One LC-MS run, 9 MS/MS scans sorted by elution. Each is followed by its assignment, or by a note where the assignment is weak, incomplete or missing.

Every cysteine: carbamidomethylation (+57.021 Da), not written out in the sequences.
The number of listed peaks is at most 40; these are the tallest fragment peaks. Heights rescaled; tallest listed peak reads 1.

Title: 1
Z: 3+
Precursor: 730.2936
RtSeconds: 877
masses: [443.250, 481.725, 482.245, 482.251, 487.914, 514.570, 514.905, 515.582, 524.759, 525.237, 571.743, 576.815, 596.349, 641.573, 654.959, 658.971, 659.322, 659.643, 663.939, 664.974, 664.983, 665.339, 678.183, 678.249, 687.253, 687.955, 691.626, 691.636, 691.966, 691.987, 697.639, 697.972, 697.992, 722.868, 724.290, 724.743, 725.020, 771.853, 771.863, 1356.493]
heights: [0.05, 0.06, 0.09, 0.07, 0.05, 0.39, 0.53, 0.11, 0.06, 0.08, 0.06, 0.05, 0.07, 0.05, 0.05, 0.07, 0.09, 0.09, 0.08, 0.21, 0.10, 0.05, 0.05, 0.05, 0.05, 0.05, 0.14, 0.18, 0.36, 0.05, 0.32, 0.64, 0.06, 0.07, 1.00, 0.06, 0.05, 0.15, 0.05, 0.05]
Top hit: EAAS(ph)S(ph)GDDSGRDREPPVQR
Probability: 35%
Other contenders: EAAS(ph)SGDDS(ph)GRDREPPVQR (confidence 10%); EAASS(ph)GDDS(ph)GRDREPPVQR (confidence 10%)
Interpreted peaks for the leading candidate:
576.815,y9++
596.349,y5
697.639,p-H3PO4+++
697.972,p-H3PO4+++ isotope
724.290,p-H2O+++

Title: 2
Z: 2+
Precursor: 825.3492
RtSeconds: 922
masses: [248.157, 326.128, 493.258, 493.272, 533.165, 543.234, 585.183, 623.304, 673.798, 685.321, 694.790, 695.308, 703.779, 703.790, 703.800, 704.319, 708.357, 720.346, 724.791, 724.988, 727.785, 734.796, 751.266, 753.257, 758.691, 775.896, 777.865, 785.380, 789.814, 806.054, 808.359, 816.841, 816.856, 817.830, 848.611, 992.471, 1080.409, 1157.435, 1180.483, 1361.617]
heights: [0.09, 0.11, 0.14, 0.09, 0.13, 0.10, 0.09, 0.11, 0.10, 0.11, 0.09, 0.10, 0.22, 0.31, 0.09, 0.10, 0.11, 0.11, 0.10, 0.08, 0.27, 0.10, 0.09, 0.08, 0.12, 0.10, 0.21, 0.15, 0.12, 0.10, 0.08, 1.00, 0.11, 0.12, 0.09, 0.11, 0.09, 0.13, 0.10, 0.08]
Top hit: KDPETY(ph)EVDSGTTK
Probability: 90%
Elemental formula: C66H105N16O31P
Theoretical neutral mass: 1648.6869 Da
Order taken from the database: K1-D2, P3-E4, T5-D9, S10-T12, T13-K14
Interpreted peaks:
248.157,y2
493.258,y5
694.790,y12-H2O++
703.790,y12++
816.841,p-NH3++
1157.435,b9
1180.483,y10

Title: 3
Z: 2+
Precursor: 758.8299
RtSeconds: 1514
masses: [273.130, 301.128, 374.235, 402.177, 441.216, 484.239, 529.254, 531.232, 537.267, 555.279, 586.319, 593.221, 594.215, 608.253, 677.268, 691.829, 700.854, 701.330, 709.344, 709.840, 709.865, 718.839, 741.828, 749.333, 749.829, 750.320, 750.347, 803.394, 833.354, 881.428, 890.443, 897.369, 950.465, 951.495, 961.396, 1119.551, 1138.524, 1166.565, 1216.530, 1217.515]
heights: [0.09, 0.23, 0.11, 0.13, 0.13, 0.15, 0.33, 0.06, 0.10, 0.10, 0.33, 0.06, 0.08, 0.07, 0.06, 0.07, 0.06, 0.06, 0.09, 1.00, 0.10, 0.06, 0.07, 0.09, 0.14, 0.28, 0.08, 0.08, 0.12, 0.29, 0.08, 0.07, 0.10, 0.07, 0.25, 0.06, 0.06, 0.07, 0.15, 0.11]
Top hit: HYTFASGS(ph)PDNIK
Probability: 80%
Other contenders: HYTFAS(ph)GSPDNIK (confidence 10%)
Interpreted peaks for the leading candidate:
273.130,a2
301.128,b2
374.235,y3
402.177,b3
531.232,b4-H2O
586.319,y5
709.840,p-H3PO4++
833.354,b8-H3PO4
897.369,y8
1216.530,y11

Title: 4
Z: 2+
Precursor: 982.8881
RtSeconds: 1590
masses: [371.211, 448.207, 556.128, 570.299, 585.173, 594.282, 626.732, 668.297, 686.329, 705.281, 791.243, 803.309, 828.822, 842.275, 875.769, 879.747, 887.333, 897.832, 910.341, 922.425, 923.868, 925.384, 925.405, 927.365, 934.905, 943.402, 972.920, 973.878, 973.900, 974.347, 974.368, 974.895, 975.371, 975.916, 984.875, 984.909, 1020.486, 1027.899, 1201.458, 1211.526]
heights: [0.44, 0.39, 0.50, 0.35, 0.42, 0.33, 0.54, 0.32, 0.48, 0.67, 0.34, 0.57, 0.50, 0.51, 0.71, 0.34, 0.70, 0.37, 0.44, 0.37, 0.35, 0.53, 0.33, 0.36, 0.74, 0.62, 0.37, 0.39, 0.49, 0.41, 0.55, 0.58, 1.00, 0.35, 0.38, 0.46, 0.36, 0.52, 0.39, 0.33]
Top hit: DRVPT(ph)Y(ph)QYNMNFEK
Probability: 30%
Other contenders: DRVPTY(ph)QY(ph)NMNFEK (confidence 15%); DRVPT(ph)YQY(ph)NMNFEK (confidence 15%)
Interpreted peaks for the leading candidate:
371.211,b3
668.297,y5
925.384,y13++
973.878,p-H2O++
974.368,p-NH3++

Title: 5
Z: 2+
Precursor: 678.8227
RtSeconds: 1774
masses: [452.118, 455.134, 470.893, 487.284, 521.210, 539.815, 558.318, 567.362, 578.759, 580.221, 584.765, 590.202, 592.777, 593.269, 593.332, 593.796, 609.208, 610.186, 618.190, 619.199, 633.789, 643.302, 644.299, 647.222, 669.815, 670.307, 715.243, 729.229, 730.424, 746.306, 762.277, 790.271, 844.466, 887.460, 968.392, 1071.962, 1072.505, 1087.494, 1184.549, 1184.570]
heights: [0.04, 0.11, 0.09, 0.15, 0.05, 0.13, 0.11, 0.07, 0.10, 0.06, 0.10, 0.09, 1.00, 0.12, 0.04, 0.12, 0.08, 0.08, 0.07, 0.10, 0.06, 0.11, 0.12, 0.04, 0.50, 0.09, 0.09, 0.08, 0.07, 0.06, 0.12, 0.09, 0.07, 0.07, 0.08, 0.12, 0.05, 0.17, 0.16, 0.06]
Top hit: ATPY(ph)NYPVPVR
Probability: 99%
Elemental formula: C60H90N15O19P
Theoretical neutral mass: 1355.6275 Da
Order taken from the database: P7-R11
Interpreted peaks:
455.134,int PY(ph)N
567.362,y5
592.777,y9++
609.208,b5-H2O
610.186,b5-NH3
643.302,y10++
669.815,p-H2O++
670.307,p-NH3++
715.243,int PY(ph)NYP
730.424,y6
844.466,y7
968.392,b8-H2O
1087.494,y8
1184.549,y9

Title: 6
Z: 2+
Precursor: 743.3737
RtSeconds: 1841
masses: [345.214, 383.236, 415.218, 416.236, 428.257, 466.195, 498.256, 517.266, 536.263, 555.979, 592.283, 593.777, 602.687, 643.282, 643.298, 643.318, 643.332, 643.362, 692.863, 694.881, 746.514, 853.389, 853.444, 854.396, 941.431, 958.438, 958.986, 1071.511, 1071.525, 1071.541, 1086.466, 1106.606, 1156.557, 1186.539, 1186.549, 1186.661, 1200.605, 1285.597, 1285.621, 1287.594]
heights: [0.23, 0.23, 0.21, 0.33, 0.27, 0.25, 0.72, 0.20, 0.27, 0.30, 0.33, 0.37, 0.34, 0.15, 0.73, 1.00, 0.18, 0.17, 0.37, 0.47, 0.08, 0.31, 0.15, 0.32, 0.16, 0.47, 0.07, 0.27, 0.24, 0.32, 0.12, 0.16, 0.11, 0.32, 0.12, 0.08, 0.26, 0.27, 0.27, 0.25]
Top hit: TVVDLSEVY(ph)KPR
Probability: 99%
Elemental formula: C63H105N16O23P
Theoretical neutral mass: 1484.7276 Da
Order taken from the database: T1-V2, S6-V8, K10-R12
Interpreted peaks:
383.236,y3-NH3
415.218,b4
536.263,y8++
593.777,y9++
643.298,y4
643.318,y10++
853.389,y6-H2O
854.396,y6-H2O isotope
958.438,y7
1071.525,y8
1086.466,b9
1186.549,y9
1285.621,y10

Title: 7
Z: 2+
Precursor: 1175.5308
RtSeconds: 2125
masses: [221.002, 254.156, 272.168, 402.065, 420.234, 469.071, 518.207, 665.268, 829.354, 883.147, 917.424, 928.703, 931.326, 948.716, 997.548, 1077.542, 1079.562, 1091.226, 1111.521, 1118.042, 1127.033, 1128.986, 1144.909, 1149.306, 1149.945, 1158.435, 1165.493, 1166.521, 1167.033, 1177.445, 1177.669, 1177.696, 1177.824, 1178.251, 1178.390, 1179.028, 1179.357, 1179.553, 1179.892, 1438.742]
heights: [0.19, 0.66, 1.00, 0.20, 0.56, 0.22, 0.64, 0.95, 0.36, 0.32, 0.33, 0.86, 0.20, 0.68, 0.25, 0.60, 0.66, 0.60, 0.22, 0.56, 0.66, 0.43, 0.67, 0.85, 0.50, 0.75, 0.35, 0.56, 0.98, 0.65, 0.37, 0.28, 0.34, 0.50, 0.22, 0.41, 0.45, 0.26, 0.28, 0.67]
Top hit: RPPS(ph)PDVIVLSDNEQPSS(ph)PR
Probability: 55%
Interpreted peaks:
254.156,b2
272.168,y2
420.234,b4-H3PO4
518.207,b4
829.354,b7
1166.521,p-H2O++
1167.033,p-NH3++

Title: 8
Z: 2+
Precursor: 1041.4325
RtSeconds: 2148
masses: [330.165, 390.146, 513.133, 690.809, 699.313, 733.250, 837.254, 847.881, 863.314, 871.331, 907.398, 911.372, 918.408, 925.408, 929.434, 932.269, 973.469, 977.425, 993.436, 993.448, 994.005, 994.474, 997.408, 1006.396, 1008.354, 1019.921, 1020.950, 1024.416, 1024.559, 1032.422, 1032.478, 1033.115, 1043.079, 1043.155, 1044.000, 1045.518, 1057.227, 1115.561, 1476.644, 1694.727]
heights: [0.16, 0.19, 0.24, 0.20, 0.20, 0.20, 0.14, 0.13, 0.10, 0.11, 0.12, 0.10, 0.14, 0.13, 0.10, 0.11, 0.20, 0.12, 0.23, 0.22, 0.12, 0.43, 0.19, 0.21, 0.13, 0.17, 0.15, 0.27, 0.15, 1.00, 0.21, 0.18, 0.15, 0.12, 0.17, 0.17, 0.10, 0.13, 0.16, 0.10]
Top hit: EVIKPY(ph)DWTYTTDY(ph)K
Probability: 45%
Interpreted peaks:
390.146,y2
907.398,b7-H2O
925.408,b7
1032.422,p-H2O++
1476.644,b11

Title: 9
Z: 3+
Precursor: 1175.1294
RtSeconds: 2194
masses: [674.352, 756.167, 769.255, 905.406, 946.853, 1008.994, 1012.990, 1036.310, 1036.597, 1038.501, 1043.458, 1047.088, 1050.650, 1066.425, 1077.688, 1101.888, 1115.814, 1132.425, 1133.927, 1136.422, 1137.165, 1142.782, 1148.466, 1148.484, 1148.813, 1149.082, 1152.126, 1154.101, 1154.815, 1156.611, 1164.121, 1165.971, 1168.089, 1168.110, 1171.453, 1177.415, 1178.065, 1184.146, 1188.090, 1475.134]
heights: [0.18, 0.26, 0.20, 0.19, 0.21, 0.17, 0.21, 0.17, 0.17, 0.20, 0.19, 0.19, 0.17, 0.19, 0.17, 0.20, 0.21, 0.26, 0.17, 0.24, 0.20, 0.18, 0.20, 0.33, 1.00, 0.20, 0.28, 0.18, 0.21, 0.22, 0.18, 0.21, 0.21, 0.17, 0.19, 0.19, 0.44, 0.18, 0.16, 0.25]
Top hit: RGS(ph)DASDFDLLETQSACSDTSESSAAGGQGNS(ph)R
Probability: 15%
Other contenders: RGSDAS(ph)DFDLLETQSACSDTSESSAAGGQGNS(ph)R (confidence 10%); RGS(ph)DASDFDLLETQSACSDTSESS(ph)AAGGQGNSR (confidence 5%)
Interpreted peaks for the leading candidate:
769.255,b7
1133.927,y22++

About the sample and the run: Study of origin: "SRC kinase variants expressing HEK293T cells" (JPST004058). Sampled organism(s): Homo sapiens. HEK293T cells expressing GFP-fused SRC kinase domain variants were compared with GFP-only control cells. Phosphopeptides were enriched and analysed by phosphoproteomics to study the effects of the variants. Experimental condition: strain: HEK293T; material: cell lysate; extract: TiO2 phosphopeptide enrichment. The sample was digested using trypsin.